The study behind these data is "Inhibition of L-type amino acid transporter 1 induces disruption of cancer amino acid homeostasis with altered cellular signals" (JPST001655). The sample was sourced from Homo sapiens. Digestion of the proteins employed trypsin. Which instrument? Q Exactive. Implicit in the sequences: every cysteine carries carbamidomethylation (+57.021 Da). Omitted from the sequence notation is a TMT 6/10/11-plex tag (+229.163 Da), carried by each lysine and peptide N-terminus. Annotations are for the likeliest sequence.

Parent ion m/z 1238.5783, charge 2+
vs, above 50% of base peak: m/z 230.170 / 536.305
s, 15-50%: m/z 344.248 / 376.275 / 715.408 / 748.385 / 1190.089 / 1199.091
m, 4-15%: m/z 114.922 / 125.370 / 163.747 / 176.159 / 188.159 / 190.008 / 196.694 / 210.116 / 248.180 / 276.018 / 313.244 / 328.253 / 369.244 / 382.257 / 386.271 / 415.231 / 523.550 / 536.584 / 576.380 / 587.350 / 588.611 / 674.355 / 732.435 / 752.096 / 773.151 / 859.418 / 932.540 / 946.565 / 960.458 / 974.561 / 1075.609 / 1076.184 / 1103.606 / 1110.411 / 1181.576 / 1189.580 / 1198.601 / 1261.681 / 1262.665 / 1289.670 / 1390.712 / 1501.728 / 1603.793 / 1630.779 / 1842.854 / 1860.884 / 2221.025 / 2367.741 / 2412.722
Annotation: 376.275 y(1) +K, 536.305 y(2) +C, 748.385 y(4) +PD, 386.271 b(1) +R, 732.435 b(4) +AFQ, 974.561 b(6) +LE, 1103.606 b(7) +E, 1289.670 b(9) +GE, 859.418 y(5)-H2O, 960.458 y(6)-H3PO4, 587.350 b(3)-NH3, 715.408 b(4)-NH3, 1630.779 b(12)-H3PO4, 1842.854 b(14)-H3PO4, 576.380 a(3), 946.565 a(6), 1075.609 a(7), 1189.580 precursor-H3PO4++, 230.170 cleaved tag
Ranked matches:
1. RAFQLEEGEET[Phospho]EPDCK	99%
PTMs: phosphorylation on T11; Chemical formula: C96[13C]8H165N24[15N]2O39PS; Precursor mass error: +1.0 ppm; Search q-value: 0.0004; Observed mass: 2475.142 Da; Stretches of unproven order: A2-Q4, L5-E6, G8-E9, E10-E12, P13-D14